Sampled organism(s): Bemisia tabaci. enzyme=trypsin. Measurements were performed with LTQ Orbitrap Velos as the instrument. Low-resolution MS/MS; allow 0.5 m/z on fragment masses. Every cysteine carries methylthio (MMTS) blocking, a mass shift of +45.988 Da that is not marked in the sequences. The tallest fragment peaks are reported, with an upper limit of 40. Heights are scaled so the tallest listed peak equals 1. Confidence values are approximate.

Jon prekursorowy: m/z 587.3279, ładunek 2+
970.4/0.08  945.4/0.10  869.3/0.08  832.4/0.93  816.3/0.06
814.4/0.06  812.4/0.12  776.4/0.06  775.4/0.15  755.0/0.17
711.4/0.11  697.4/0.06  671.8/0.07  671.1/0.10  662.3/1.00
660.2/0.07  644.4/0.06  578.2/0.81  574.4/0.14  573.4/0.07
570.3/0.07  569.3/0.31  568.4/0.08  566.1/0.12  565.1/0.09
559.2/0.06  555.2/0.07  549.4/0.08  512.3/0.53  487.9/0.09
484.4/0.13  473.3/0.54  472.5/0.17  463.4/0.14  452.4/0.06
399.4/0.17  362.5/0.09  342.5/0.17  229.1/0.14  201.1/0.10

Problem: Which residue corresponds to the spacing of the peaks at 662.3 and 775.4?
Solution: The two peaks differ by 113.1; this matches leucine or isoleucine (L/I), residue mass 113.1.

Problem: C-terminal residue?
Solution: Lysine, written K.

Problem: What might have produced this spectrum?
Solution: DLIGIAQTGTGK
Posterior probability: 99%

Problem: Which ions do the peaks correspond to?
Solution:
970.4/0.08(b(10))  945.4/0.10(y(10))  869.3/0.08(b(9))  832.4/0.93(y(9))  816.3/0.06(none)
814.4/0.06(y(9)-H2O)  812.4/0.12(b(8))  776.4/0.06(y(8) 13C)  775.4/0.15(y(8))  755.0/0.17(none)
711.4/0.11(b(7))  697.4/0.06(none)  671.8/0.07(none)  671.1/0.10(none)  662.3/1.00(y(7))
660.2/0.07(none)  644.4/0.06(y(7)-H2O)  578.2/0.81(prec-H2O++)  574.4/0.14(y(6)-NH3)  573.4/0.07(y(6)-H2O)
570.3/0.07(none)  569.3/0.31(none)  568.4/0.08(none)  566.1/0.12(none)  565.1/0.09(none)
559.2/0.06(none)  555.2/0.07(none)  549.4/0.08(none)  512.3/0.53(b(5))  487.9/0.09(none)
484.4/0.13(a(5))  473.3/0.54(y(10)++)  472.5/0.17(none)  463.4/0.14(y(5))  452.4/0.06(none)
399.4/0.17(b(4))  362.5/0.09(none)  342.5/0.17(none)  229.1/0.14(b(2))  201.1/0.10(a(2))